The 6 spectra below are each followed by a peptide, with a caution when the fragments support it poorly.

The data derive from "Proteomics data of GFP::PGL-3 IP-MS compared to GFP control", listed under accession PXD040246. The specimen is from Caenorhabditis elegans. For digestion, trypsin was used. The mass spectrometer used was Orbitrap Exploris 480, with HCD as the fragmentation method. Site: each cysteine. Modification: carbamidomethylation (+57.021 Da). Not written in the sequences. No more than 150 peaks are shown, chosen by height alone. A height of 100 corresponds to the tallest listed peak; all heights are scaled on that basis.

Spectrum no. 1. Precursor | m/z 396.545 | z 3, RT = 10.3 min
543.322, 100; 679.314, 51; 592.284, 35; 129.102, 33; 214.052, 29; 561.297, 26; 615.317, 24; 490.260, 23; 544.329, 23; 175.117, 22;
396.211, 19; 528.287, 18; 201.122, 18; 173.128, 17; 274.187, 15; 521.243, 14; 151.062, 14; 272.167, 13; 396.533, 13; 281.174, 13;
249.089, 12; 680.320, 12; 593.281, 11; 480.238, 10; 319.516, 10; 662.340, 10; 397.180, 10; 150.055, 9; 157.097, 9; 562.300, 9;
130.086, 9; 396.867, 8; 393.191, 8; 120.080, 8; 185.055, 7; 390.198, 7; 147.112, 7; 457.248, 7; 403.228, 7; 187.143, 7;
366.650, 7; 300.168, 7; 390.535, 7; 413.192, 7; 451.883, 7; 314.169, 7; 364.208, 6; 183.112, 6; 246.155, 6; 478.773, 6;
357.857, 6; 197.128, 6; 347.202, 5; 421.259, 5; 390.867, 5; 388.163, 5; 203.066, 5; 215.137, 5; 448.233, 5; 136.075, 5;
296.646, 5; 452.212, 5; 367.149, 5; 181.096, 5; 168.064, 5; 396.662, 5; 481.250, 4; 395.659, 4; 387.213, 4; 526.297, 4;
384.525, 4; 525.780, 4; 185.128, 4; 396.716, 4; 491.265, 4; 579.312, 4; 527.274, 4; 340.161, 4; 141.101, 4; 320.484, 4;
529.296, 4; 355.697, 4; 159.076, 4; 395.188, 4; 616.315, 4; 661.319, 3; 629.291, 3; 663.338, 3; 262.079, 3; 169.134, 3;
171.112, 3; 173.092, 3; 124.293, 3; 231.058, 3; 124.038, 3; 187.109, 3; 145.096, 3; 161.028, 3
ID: M[Oxidation]KHLTASEVR
P(correct): 95%
Close rivals: none
Peak labels: 175.12 y1, 274.19 y2, 314.17 b5^2+, 403.23 y3, 413.19 b3, 448.23 y8-NH3^2+, 490.26 y4, 491.27 y4 M+1, 561.30 y5, 562.30 y5 M+1, 662.34 y6, 663.34 y6 M+1

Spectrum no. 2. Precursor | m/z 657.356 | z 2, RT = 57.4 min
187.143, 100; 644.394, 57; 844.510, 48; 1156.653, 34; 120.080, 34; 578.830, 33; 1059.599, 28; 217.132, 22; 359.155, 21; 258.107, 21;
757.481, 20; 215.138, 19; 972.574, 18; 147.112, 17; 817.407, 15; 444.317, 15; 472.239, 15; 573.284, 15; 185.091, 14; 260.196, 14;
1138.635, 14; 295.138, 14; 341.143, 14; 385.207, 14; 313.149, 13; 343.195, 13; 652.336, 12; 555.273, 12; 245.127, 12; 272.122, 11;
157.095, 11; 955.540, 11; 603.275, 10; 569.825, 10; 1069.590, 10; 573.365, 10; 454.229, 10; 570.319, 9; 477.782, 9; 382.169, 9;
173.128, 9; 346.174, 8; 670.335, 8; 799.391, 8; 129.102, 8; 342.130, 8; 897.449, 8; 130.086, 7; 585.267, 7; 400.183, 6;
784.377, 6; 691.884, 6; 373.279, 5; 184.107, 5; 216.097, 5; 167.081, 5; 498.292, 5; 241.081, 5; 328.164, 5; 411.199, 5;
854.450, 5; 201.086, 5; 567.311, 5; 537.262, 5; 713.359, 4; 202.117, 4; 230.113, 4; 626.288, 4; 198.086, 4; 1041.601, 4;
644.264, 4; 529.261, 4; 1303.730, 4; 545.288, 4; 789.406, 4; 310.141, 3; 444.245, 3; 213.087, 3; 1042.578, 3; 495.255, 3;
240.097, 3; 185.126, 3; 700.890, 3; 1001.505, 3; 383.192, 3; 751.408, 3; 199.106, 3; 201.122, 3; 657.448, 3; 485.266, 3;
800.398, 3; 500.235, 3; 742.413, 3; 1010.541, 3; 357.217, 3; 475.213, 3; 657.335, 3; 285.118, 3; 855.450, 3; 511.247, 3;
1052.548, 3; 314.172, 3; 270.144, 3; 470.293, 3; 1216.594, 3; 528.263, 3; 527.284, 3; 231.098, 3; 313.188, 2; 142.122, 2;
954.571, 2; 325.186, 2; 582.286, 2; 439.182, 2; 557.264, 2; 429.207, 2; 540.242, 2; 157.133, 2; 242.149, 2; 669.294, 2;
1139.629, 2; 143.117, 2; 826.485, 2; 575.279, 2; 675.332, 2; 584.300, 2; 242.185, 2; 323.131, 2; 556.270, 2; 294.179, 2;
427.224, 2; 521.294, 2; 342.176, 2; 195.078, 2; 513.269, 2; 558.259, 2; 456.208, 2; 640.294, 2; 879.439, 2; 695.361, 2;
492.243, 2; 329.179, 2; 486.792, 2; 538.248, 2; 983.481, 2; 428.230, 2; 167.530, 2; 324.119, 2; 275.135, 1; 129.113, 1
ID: no peptide assigned

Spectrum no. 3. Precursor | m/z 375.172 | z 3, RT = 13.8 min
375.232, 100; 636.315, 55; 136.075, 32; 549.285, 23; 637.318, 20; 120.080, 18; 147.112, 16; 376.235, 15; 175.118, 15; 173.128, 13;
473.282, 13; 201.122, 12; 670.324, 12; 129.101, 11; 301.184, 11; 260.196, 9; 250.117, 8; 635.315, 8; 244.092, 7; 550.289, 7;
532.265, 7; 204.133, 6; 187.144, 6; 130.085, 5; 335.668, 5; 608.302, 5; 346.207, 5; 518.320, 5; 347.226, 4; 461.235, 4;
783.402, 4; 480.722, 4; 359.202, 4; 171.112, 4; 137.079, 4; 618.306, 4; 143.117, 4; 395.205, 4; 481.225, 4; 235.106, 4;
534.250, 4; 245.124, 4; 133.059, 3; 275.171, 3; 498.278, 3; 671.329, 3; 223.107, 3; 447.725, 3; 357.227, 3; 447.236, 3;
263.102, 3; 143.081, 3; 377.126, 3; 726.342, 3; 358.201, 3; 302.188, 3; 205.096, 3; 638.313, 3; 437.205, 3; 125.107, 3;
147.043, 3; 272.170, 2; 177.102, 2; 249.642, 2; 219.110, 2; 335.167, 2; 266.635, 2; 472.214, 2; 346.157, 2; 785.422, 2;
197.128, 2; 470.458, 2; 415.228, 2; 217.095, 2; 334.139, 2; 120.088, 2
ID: YSFGHHGYR
P(correct): 90%
Close rivals: none
Peak labels: 120.08 imm F, 136.08 imm Y, 137.08 imm Y M+1, 175.12 y1, 223.11 a2, 266.64 y4^2+, 335.17 y5^2+, 395.21 y3, 437.21 y7^2+, 472.21 y8-NH3^2+, 480.72 y8^2+, 481.23 y8^2+ M+1, 532.27 y4, 726.34 y6

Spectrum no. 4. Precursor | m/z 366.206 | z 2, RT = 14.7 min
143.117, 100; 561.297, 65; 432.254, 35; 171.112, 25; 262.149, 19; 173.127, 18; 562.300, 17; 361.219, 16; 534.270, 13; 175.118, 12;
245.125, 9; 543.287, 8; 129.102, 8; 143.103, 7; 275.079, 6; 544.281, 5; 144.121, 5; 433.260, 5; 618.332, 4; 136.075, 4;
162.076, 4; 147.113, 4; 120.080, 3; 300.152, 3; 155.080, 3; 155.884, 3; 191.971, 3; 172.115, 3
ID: GLEAVSR
P(correct): 85%
Close rivals: none
Peak labels: 143.12 a2, 144.12 a2 M+1, 171.11 b2, 172.12 b2 M+1, 175.12 y1, 245.13 y2-NH3, 262.15 y2, 300.15 b3, 361.22 y3, 432.25 y4, 433.26 y4 M+1, 543.29 y5-H2O, 561.30 y5, 562.30 y5 M+1

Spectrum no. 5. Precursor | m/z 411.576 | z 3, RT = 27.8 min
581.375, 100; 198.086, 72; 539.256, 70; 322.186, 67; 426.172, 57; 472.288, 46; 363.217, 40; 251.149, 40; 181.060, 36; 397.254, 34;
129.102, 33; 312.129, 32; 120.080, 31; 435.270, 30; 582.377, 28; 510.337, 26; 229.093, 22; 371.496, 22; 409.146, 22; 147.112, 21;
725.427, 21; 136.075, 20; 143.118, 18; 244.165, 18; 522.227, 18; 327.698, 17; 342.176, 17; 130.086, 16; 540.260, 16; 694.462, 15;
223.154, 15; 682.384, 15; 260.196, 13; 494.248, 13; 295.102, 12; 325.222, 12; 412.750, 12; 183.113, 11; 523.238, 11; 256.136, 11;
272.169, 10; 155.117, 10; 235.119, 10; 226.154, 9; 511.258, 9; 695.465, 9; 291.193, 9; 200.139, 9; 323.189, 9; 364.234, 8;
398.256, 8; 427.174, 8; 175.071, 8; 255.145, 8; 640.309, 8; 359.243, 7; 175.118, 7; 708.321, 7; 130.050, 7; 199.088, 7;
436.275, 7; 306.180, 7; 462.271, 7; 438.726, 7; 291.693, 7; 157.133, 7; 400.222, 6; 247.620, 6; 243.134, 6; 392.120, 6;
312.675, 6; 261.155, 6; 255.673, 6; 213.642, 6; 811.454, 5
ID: not identified

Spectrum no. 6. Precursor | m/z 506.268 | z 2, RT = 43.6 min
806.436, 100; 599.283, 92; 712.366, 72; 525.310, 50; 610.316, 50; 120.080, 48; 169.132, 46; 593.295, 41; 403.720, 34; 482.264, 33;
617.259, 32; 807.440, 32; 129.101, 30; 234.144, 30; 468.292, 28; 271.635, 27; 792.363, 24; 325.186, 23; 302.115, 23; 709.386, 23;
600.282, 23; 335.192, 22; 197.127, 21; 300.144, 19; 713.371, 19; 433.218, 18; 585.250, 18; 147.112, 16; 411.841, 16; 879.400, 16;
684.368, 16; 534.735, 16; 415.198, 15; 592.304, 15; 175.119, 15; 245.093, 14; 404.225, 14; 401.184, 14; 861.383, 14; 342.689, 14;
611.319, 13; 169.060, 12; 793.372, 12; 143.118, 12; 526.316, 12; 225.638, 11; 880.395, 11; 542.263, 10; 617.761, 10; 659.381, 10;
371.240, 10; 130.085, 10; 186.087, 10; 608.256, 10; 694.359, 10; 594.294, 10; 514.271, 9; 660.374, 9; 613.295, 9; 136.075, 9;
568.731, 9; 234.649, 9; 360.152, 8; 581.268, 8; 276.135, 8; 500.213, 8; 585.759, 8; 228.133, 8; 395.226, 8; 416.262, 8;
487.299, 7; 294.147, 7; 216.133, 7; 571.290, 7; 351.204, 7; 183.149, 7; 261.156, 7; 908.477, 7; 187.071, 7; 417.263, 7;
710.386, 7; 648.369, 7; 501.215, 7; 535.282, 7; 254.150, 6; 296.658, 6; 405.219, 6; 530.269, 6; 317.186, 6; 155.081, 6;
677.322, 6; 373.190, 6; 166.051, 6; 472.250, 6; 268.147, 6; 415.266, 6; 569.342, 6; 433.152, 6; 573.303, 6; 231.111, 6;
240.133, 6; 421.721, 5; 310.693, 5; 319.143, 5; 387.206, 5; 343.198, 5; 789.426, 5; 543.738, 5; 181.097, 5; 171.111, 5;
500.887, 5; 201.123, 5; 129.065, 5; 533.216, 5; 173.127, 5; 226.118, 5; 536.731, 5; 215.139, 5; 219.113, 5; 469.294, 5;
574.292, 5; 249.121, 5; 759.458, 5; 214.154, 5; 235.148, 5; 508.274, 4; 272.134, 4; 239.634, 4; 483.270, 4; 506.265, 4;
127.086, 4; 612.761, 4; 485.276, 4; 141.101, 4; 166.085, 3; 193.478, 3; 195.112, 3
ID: unassigned